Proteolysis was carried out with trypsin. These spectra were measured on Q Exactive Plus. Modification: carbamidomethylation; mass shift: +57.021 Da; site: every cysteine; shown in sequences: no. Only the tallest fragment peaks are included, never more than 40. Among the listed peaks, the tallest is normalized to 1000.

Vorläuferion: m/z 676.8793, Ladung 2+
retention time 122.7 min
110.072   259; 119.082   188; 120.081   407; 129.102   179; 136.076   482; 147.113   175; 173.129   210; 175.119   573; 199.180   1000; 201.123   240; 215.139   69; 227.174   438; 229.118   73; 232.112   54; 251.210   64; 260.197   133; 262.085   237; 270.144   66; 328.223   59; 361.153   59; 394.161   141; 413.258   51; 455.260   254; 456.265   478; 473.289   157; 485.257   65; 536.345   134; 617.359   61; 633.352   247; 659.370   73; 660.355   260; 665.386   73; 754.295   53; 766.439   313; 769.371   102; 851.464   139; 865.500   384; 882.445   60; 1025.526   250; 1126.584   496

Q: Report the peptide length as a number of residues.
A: Number of residues: 11.

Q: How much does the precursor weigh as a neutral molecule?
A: With 1.00728 as the proton mass, (m/z − 1.00728) × 2 = 1351.744 Da.

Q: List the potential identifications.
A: LITCVTEYIIK [confident, 99%]

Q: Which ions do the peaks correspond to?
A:
m/z 199.180: a2
m/z 1126.584: y9
m/z 136.076: immonium Y
m/z 227.174: b2
m/z 865.500: y7
m/z 766.439: y6
m/z 1025.526: y8
m/z 201.123: VT internal
m/z 262.085: TC internal
m/z 173.129: VT-CO internal
m/z 129.102: y1-H2O
m/z 147.113: y1
m/z 394.161: TEY internal
m/z 536.345: y4
m/z 260.197: y2
m/z 665.386: y5
m/z 215.139: IT internal
m/z 328.223: b3
m/z 361.153: TCV internal

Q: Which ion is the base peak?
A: The ion observed at m/z 199.180 is a2. It represents the first 2 residues (LI), charge 1+, minus CO.

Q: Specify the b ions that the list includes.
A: b2 and b3.